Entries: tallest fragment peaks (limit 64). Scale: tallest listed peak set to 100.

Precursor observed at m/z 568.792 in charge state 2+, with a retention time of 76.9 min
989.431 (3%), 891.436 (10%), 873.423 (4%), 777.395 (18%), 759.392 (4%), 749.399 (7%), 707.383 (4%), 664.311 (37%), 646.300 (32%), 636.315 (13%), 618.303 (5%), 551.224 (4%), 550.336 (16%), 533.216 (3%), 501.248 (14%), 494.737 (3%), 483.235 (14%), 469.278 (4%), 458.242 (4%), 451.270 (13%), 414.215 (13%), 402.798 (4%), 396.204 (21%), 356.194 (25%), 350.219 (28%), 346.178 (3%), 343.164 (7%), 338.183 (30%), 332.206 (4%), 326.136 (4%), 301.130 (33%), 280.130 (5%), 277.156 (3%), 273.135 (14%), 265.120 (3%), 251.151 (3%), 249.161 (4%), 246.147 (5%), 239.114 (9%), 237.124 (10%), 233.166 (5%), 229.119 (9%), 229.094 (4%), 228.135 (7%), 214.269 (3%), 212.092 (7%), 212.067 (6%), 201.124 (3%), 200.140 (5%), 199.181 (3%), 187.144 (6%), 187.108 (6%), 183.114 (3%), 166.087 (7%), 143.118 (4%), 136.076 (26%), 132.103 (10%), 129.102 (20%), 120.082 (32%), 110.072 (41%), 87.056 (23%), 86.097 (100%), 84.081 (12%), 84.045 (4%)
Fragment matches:
132.103	y1
246.147	y2
301.130	b2
414.215	b3
501.248	b4
664.311	b5
777.395	b6
891.436	b7
228.135	y2-H2O
229.119	y2-NH3
343.164	y3-NH3
396.204	b3-H2O
483.235	b4-H2O
646.300	b5-H2O
759.392	b6-H2O
873.423	b7-H2O
494.737	b8-NH3++
273.135	a2
636.315	a5
749.399	a6
183.114	internal-LS-H2O
201.124	internal-LS
229.094	internal-NN
249.161	internal-YL-CO
277.156	internal-YL
86.097	immonium L/I
87.056	immonium N
110.072	immonium H
136.076	immonium Y
First choice: HYLSYLNNL [secure]
Mods: none; Explained intensity: 61%; Organism: Homo sapiens

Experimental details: Sample from Homo sapiens. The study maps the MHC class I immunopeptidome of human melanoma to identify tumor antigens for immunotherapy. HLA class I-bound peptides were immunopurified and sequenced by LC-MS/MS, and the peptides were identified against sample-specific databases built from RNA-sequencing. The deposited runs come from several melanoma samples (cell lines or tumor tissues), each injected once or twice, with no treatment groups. No protease step here; the peptides were measured undigested. Which instrument? orbitrap.